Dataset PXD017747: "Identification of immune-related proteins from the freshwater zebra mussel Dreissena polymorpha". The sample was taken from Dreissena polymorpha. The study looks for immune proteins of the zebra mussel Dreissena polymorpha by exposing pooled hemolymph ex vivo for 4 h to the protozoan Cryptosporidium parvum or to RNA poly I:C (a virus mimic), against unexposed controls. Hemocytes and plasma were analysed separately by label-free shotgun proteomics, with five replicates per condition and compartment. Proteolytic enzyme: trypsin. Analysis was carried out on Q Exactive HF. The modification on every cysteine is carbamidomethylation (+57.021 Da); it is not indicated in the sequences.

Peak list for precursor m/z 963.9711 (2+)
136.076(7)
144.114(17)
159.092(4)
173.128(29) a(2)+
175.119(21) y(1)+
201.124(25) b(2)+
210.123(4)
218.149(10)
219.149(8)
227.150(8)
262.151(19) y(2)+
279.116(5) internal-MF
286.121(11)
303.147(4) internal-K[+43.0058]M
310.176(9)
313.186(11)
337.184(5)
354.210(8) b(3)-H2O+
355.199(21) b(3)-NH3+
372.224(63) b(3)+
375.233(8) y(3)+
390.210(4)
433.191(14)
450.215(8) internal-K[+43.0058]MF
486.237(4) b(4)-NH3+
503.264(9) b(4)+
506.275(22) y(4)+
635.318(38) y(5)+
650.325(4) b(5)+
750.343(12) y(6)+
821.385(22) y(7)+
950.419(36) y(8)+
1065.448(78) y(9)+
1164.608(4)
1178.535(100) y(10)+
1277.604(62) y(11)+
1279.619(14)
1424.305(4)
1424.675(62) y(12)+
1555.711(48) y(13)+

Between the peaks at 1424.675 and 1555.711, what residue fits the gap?
Peak-to-peak difference 131.036; matches methionine (M), residue mass 131.040.

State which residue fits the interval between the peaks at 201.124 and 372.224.
The interval measures 171.100 and matches lysine (K) with carbamylation, residue mass 171.101.

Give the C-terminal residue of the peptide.
R, arginine.

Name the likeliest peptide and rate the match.
SIK[+43.0058]MFVLDEADEMLSR (prob. 0.90)

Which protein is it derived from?
RNA helicase (DPMN_140832, A0A9D4G8B3), residues 178 to 193.

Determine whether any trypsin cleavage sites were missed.
The peptide contains none.

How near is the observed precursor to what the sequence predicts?
The theoretical value, m/z 963.9686, yields a relative error of +2.6 ppm.